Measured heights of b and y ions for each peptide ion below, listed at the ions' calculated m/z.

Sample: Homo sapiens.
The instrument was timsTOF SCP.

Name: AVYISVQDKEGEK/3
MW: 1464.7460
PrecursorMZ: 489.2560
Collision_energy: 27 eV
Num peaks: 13
333.177 37 y3
334.176 10 b3
466.738 75 y8²⁺
510.254 48 y9²⁺
534.292 10 b5
566.796 100 y10²⁺
567.295 50 b10²⁺
590.314 27 y5
648.328 92 y11²⁺
705.341 82 y6
833.400 64 y7
932.468 49 y8
1019.500 46 y9

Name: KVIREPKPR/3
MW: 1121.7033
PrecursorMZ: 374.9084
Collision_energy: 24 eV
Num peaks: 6
391.735 15 y6²⁺
400.267 92 y3
448.277 100 y7²⁺
497.319 46 y4
497.811 79 y8²⁺
626.398 64 b5

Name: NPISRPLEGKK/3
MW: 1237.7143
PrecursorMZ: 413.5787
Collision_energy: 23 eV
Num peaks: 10
284.664 41 b5²⁺
332.229 20 y3
414.259 10 y7²⁺
457.775 98 y8²⁺
461.272 16 y4
514.317 100 y9²⁺
562.843 64 y10²⁺
568.320 31 b5
574.356 32 y5
671.409 14 y6

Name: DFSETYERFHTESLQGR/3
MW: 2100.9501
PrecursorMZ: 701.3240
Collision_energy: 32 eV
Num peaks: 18
263.103 93 b2
350.135 84 b3
464.236 76 y8²⁺
473.283 69 y4
479.177 47 b4
560.315 49 y5
580.225 36 b5
656.783 53 b10²⁺
680.342 100 y11²⁺
689.358 53 y6
761.873 68 y12²⁺
790.405 16 y7
812.397 97 y13²⁺
815.344 64 b13²⁺
876.919 48 y14²⁺
920.435 86 y15²⁺
935.916 64 b15²⁺
1175.500 42 b9

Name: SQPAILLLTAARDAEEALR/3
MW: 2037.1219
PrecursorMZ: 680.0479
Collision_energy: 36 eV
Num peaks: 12
384.188 43 b4
488.283 47 y4
515.767 82 y9²⁺
551.286 60 y10²⁺
601.810 100 y11²⁺
658.352 68 y12²⁺
688.362 8 y6
714.894 59 y13²⁺
771.436 76 y14²⁺
827.978 82 y15²⁺
863.497 49 y16²⁺
912.023 59 y17²⁺

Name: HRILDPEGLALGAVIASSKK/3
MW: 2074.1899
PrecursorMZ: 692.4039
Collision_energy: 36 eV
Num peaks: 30
318.185 44 b5²⁺
362.240 60 y3
407.251 39 b3
430.764 38 y9²⁺
431.233 35 b7²⁺
459.743 99 b8²⁺
487.306 44 y10²⁺
516.285 80 b9²⁺
520.309 60 y5
520.335 30 b4
522.824 78 y11²⁺
551.804 100 b10²⁺
607.877 47 y13²⁺
608.346 73 b11²⁺
633.393 41 y6
635.362 65 b5
672.375 77 b13²⁺
672.398 40 y14²⁺
720.925 35 y15²⁺
721.909 37 b14²⁺
732.461 39 y7
778.451 37 b15²⁺
803.499 38 y8
860.520 51 y9
861.458 34 b7
918.479 34 b8
973.604 57 y10
1031.563 22 b9
1044.641 42 y11
1102.600 20 b10

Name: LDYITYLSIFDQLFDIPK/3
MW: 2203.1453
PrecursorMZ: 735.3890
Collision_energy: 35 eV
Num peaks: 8
430.747 22 y7²⁺
472.277 74 y4
505.266 26 b4
561.795 100 y9²⁺
619.345 23 y5
732.429 53 y6
882.461 68 b7
975.515 75 y8

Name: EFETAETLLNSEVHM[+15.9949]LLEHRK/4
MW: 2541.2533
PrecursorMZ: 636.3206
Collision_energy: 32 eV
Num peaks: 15
406.161 30 b3
440.273 55 y3
507.209 39 b4
540.293 55 y8²⁺
569.315 63 y4
578.246 40 b5
682.399 44 y5
697.864 35 y11²⁺
707.288 38 b6
754.886 100 y12²⁺
795.484 53 y6
808.336 21 b7
811.428 69 y13²⁺
867.970 73 y14²⁺
918.493 12 y15²⁺

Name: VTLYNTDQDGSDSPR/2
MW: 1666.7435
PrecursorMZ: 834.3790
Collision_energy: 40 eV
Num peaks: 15
314.207 11 b3
359.204 63 y3
474.231 39 y4
477.271 43 b4
561.263 44 y5
591.314 47 b5
618.284 50 y6
692.361 100 b6
733.311 68 y7
861.370 73 y8
935.447 39 b8
976.397 31 y9
1077.444 41 y10
1191.487 55 y11
1354.551 78 y12